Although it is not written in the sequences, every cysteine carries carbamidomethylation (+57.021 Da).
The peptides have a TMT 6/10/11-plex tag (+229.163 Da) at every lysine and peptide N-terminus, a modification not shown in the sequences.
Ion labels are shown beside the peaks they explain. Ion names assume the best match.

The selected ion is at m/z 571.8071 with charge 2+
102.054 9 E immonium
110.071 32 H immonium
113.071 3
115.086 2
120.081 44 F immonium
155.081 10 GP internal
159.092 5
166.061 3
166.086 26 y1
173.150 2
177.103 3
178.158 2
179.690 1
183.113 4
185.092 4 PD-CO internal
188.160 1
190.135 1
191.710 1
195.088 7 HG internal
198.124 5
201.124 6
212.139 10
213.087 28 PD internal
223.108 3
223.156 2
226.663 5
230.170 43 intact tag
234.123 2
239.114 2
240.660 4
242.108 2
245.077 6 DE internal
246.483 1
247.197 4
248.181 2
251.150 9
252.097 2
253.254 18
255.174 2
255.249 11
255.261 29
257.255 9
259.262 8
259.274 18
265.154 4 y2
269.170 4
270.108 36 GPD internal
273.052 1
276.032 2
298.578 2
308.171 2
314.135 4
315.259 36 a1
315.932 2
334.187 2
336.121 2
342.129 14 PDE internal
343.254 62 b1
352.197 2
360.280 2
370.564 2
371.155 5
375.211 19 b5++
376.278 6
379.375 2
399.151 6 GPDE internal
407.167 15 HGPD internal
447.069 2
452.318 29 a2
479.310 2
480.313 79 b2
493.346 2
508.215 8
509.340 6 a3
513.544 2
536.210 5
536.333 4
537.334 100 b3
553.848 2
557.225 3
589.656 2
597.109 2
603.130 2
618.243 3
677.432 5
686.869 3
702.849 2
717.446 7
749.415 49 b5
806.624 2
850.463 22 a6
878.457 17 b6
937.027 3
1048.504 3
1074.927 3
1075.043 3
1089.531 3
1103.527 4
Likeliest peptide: LHGPDEVF (95%)
Mods: only the fixed ones
Elemental formula: C50[13C]4H80N11[15N]O15
Calculated monoisotopic mass: 1141.5971 Da
Error: +2.3 ppm
Matched intensity: 70%
Bond coverage: 6 of 7
Protein: Retinol-binding protein 4 (MGAL_10B023796, A0A8B6BQI5)
Organism: Mytilus galloprovincialis
Cleavage: one end was not made by the enzyme

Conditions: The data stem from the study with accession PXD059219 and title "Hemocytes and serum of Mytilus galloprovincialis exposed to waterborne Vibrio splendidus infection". The specimen is from Mytilus galloprovincialis. Peptides were generated by digestion with trypsin. Measured on LTQ Orbitrap Elite.